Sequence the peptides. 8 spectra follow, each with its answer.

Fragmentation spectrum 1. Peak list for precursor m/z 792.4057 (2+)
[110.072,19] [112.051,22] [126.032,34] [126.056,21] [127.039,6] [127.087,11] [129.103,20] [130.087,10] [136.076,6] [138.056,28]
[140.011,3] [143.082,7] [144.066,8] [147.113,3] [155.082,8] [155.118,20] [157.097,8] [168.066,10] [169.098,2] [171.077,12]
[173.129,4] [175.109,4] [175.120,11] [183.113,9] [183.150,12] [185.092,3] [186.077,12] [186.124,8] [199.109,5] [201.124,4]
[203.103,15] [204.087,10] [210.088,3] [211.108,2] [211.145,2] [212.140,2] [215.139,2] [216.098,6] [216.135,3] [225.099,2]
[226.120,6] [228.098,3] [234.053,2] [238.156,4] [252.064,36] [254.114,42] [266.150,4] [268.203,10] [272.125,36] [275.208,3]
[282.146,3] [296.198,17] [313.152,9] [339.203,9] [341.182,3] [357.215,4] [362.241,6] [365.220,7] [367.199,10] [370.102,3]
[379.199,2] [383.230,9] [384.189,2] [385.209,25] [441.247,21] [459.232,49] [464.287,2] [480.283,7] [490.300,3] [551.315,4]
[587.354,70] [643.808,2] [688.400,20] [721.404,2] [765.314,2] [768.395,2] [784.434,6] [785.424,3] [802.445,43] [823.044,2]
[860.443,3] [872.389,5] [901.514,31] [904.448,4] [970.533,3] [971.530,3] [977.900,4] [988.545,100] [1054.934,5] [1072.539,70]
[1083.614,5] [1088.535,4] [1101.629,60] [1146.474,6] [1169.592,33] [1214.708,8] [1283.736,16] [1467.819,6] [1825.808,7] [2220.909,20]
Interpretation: TTS(+79.97)ILSVNTPGASKK
Confidence in the match: 0.95
Fragment assignments: {"129.10": "y1-18", "130.09": "y1-17", "147.11": "y1", "175.11": "a2", "185.09": "b2-18", "203.10": "b2", "216.10": "internal GAS", "226.12": "internal PGA", "272.13": "b3-98", "275.21": "y2", "313.15": "internal NTP", "362.24": "y3", "370.10": "b3", "385.21": "b4-98", "441.25": "internal PGASK", "490.30": "y5", "551.32": "y11^2+", "587.35": "y6", "688.40": "y7", "784.43": "y8-18", "785.42": "y8-17", "802.45": "y8", "901.51": "y9", "970.53": "y10-18", "988.55": "y10", "1083.61": "y11-18", "1101.63": "y11", "1214.71": "y12", "1283.74": "y13-98"}

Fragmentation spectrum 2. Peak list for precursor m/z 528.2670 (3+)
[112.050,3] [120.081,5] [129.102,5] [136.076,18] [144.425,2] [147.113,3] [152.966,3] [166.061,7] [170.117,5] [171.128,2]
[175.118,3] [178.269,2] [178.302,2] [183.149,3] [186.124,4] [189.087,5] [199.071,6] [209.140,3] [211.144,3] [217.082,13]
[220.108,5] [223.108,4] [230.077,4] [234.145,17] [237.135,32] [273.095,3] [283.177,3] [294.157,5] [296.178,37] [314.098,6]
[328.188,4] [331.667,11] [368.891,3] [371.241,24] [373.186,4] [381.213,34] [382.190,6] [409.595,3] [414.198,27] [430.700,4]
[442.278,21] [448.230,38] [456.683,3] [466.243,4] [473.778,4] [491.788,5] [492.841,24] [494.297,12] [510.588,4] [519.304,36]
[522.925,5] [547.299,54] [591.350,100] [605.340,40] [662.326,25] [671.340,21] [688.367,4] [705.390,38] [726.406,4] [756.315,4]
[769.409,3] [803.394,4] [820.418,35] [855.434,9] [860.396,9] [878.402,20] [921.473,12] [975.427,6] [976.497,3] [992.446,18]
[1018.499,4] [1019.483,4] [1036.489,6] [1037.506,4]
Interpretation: VHGPGVDTDNPLFSK
Confidence in the match: 0.99
Fragment assignments: {"120.08": "imm(F)", "129.10": "y1-18", "147.11": "y1", "183.15": "internal PL-28", "189.09": "internal DT-28", "199.07": "internal DT-18", "209.14": "a2", "211.14": "internal PL", "217.08": "internal DT", "230.08": "internal DN", "234.15": "y2", "237.14": "b2", "294.16": "b3", "296.18": "y5^2+", "331.67": "b7^2+", "381.21": "y3", "382.19": "b8^2+", "430.70": "b9-18^2+", "448.23": "b5", "494.30": "y4", "519.30": "a6", "547.30": "b6", "591.35": "y5", "662.33": "b7", "688.37": "y6-17", "705.39": "y6", "803.39": "y7-17", "820.42": "y7", "860.40": "b9-18", "878.40": "b9", "921.47": "y8", "992.45": "b10", "1036.49": "y9", "1037.51": "y9 13C"}

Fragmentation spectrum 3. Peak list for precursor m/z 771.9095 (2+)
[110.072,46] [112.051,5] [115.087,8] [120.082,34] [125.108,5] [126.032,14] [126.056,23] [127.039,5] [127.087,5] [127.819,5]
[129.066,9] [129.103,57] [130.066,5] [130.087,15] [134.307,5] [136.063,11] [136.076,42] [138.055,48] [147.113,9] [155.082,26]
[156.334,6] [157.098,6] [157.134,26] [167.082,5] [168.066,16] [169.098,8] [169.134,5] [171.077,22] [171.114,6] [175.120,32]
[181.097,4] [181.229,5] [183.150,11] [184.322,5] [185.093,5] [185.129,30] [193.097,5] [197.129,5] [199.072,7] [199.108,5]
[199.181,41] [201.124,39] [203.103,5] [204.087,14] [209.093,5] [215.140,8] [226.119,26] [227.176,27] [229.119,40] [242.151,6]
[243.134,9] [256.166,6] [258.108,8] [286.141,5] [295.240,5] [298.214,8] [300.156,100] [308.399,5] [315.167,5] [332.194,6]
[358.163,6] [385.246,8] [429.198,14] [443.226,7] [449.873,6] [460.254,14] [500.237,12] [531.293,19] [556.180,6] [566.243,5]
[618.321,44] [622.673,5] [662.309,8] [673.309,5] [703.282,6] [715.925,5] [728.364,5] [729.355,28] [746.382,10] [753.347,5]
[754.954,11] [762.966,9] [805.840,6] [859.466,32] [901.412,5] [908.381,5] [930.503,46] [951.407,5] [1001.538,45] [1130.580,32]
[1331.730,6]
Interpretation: IADLEAALQSAQNAK
Confidence in the match: 0.99
Fragment assignments: {"129.10": "y1-18", "130.09": "y1-17", "147.11": "y1", "157.13": "a2", "185.13": "b2", "201.12": "y2-17", "256.17": "internal AAL", "300.16": "b3", "315.17": "y3-17", "332.19": "y3", "358.16": "internal DLE", "429.20": "internal ADLE", "443.23": "y4-17", "460.25": "y4", "531.29": "y5", "618.32": "y6", "728.36": "y7-18", "729.36": "y7-17", "746.38": "y7", "859.47": "y8", "930.50": "y9", "1001.54": "y10", "1130.58": "y11"}

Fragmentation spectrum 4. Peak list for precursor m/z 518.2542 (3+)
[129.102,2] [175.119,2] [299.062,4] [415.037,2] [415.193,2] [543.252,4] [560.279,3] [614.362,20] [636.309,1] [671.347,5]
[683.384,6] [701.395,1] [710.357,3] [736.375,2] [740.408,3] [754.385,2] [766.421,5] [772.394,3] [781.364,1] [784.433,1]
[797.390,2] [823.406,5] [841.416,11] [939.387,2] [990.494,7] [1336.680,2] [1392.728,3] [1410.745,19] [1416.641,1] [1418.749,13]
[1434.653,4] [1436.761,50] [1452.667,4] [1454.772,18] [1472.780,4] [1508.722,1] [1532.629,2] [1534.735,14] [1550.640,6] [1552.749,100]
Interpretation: REEQKTS(+79.97)PTQLR
Confidence in the match: 0.98
Fragment assignments: {"175.12": "y1", "415.19": "b3", "543.25": "b4", "614.36": "y5", "671.35": "b5", "683.38": "y6-98", "754.39": "b6-18", "772.39": "b6", "781.36": "y6", "784.43": "y7-98", "841.42": "b7-98", "939.39": "b7", "1552.75": "precursor"}

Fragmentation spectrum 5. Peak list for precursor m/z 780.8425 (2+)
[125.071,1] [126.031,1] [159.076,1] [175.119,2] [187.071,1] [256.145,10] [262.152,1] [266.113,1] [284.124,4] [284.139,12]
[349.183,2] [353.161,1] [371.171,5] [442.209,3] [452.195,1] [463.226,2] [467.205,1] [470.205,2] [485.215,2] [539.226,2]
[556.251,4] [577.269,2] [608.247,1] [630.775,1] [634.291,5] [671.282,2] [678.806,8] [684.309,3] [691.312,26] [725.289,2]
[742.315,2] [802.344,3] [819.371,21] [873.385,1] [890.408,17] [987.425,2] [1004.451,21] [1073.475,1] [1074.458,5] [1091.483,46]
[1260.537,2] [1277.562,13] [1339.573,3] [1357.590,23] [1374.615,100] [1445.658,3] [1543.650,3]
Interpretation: DAPWSNAQGGNNSSR
Confidence in the match: 0.99
Fragment assignments: {"159.08": "a2", "175.12": "y1", "187.07": "b2", "256.15": "internal PW-28", "262.15": "y2", "266.11": "b3-18", "284.12": "b3", "284.14": "internal PW", "349.18": "y3", "353.16": "internal PWS-18", "371.17": "internal PWS", "442.21": "a4", "452.20": "b4-18", "463.23": "y4", "470.21": "b4", "485.22": "internal PWSN", "539.23": "b5-18", "556.25": "internal PWSNA", "577.27": "y5", "630.78": "y12-17^2+", "634.29": "y6", "671.28": "b6", "678.81": "y13-18^2+", "684.31": "internal PWSNAQ", "691.31": "y7", "725.29": "b7-17", "742.32": "b7", "802.34": "y8-17", "819.37": "y8", "873.39": "y9-17", "890.41": "y9", "987.43": "y10-17", "1004.45": "y10", "1073.48": "y11-18", "1074.46": "y11-17", "1091.48": "y11", "1260.54": "y12-17", "1277.56": "y12", "1357.59": "y13-17", "1374.62": "y13", "1445.66": "y14"}

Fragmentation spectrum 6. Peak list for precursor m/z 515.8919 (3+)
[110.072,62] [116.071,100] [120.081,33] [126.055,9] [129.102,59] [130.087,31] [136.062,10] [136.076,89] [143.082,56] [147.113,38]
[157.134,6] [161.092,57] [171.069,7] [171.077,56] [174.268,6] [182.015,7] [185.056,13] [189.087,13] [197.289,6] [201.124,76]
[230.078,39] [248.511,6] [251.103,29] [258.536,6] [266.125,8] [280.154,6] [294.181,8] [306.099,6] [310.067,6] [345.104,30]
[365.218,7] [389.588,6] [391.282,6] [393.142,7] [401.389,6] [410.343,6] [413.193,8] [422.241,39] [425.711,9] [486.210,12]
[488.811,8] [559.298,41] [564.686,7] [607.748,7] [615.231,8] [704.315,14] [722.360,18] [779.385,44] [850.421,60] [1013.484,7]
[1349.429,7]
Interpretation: STDNDYAGYHGAFK
Confidence in the match: 0.99
Fragment assignments: {"110.07": "imm(H)", "120.08": "imm(F)", "129.10": "y1-18", "130.09": "y1-17", "136.08": "imm(Y)", "147.11": "y1", "161.09": "a2", "171.08": "b2-18", "189.09": "b2", "230.08": "internal DN", "266.13": "internal HGA", "280.15": "y5^2+", "294.18": "y2", "345.10": "internal DND", "365.22": "y3", "393.14": "internal NDY", "413.19": "internal HGAF", "422.24": "y4", "425.71": "y8^2+", "559.30": "y5", "722.36": "y6", "779.39": "y7", "850.42": "y8", "1013.48": "y9"}

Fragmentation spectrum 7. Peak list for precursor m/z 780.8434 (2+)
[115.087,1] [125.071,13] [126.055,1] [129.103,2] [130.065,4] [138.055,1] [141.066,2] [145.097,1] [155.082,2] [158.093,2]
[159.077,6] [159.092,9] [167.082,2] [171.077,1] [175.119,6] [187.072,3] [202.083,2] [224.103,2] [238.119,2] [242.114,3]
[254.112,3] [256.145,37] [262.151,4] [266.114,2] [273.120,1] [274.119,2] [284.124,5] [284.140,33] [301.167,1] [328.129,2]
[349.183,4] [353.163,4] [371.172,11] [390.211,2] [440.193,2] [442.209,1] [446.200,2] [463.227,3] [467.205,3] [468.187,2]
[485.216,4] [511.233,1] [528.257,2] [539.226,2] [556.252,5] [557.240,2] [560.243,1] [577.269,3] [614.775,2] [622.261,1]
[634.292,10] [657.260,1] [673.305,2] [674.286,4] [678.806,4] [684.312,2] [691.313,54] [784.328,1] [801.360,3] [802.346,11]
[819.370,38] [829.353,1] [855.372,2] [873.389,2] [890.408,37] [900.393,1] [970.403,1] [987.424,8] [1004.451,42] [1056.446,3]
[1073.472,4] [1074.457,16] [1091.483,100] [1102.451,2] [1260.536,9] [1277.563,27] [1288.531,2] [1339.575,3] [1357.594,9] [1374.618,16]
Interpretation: DAPWSNAQGGNNSSR
Confidence in the match: 0.99
Fragment assignments: {"158.09": "y1-17", "159.08": "a2", "159.09": "imm(W)", "175.12": "y1", "187.07": "b2", "202.08": "internal SN", "256.15": "internal PW-28", "262.15": "y2", "266.11": "b3-18", "273.12": "internal SNA", "274.12": "internal WS", "284.12": "b3", "284.14": "internal PW", "349.18": "y3", "353.16": "internal PWS-18", "371.17": "internal PWS", "442.21": "internal APWS", "446.20": "y4-17", "463.23": "y4", "485.22": "internal PWSN", "539.23": "b5-18", "556.25": "internal PWSNA", "557.24": "b5", "560.24": "y5-17", "577.27": "y5", "634.29": "y6", "673.31": "y7-18", "674.29": "y7-17", "678.81": "y13-18^2+", "684.31": "internal PWSNAQ", "691.31": "y7", "801.36": "y8-18", "802.35": "y8-17", "819.37": "y8", "873.39": "y9-17", "890.41": "y9", "987.42": "y10-17", "1004.45": "y10", "1073.47": "y11-18", "1074.46": "y11-17", "1091.48": "y11", "1260.54": "y12-17", "1277.56": "y12", "1357.59": "y13-17", "1374.62": "y13"}

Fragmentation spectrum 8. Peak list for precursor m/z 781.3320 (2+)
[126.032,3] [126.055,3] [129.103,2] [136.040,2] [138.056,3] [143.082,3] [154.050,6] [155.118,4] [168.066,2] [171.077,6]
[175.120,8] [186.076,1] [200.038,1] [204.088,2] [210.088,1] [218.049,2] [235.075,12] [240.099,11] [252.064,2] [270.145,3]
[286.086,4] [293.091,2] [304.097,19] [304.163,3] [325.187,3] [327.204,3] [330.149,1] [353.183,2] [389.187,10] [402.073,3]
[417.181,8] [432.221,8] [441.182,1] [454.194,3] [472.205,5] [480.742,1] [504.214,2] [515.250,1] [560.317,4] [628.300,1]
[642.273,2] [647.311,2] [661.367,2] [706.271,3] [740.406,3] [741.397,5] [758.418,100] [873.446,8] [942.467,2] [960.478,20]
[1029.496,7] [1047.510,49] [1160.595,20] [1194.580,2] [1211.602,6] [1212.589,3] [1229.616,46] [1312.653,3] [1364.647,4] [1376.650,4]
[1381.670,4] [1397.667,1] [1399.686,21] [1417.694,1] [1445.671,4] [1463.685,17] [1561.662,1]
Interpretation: SM(+15.99)S(+79.97)LSSDPTKQER
Confidence in the match: 0.99
Fragment assignments: {"171.08": "b2-64", "175.12": "y1", "235.08": "b2", "304.10": "b3-98", "304.16": "y2", "327.20": "internal PTK", "402.07": "b3", "417.18": "b4-98", "432.22": "y3", "480.74": "y8^2+", "504.21": "b5-98", "515.25": "y9-18^2+", "560.32": "y4", "661.37": "y5", "706.27": "b7-98", "740.41": "y6-18", "741.40": "y6-17", "758.42": "y6", "873.45": "y7", "942.47": "y8-18", "960.48": "y8", "1029.50": "y9-18", "1047.51": "y9", "1160.60": "y10", "1229.62": "y11-98", "1376.65": "y12-98", "1561.66": "precursor"}

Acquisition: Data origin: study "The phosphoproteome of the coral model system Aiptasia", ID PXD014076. The sample was sourced from Exaiptasia diaphana. Experimental condition: material: whole anemones; extract: TiO2 phosphopeptide enrichment after high pH fractionation. Digested with trypsin. Where isotope peaks gave a fragment's charge, it was converted to its singly charged m/z.